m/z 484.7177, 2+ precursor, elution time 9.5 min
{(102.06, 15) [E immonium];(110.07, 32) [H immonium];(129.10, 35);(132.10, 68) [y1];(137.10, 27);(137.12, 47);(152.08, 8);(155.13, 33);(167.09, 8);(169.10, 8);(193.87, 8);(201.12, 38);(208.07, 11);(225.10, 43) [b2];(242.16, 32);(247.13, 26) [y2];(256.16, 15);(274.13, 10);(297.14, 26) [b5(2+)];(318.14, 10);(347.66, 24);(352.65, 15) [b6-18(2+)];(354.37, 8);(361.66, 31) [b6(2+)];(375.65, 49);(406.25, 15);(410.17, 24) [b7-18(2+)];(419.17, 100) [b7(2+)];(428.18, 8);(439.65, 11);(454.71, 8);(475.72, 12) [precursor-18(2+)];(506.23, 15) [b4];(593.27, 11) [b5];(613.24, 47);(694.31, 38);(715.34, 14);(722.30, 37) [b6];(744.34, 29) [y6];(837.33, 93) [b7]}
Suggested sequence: SHR(+10)DSEDI
Posterior probability: 98%
Alternatives: none found
Intensity explained: 53%
Protein: Proliferation marker protein Ki-67 (MKI67, P46013)
Protein's organism: Homo sapiens
Order not fixed by the main ion series: S1-H2, R3-D4

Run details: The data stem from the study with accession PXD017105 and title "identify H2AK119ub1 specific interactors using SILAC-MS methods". Sample from Homo sapiens. Digestion: trypsin. Acquisition details: instrument Q Exactive, fragmentation HCD.